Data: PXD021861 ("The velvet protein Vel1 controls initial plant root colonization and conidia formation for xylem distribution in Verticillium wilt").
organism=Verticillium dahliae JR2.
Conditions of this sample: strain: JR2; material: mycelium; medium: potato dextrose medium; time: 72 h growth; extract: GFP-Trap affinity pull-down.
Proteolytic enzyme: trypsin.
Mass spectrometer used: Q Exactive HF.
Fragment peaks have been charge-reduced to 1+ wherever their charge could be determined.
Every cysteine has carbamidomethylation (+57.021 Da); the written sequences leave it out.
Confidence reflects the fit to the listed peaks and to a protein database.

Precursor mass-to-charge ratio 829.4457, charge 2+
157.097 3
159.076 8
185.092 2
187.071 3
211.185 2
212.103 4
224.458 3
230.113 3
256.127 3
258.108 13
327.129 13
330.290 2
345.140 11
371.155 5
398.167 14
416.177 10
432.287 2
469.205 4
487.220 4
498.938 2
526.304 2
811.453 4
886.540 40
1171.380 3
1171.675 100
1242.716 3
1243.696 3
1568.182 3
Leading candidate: SAADAAPSTPPFLATLK
Conf.: highly likely
PTMs: none
Chemical formula: C75H120N18O24
Calculated monoisotopic mass: 1656.8723 Da
Share of listed intensity explained: 90%
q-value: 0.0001
From protein: Altered inheritance of mitochondria protein 41 (AIM41, A0AA45AS33)
Measured neutral mass: 1656.877 Da
Peak identities: 1171.675 is y11, 886.540 is y8, 398.167 is b5-H2O, 258.108 is int(AAD), 327.129 is b4-H2O, 345.140 is b4, 416.177 is b5, 159.076 is b2, 487.220 is b6, 212.103 is b3-H2O, 469.205 is b6-H2O, 256.127 is int(APS), 1242.716 is y12, 230.113 is b3, 187.071 is int(AD), 157.097 is int(PS-CO), 526.304 is int(PPFLA), 432.287 is y4, 185.092 is int(PS)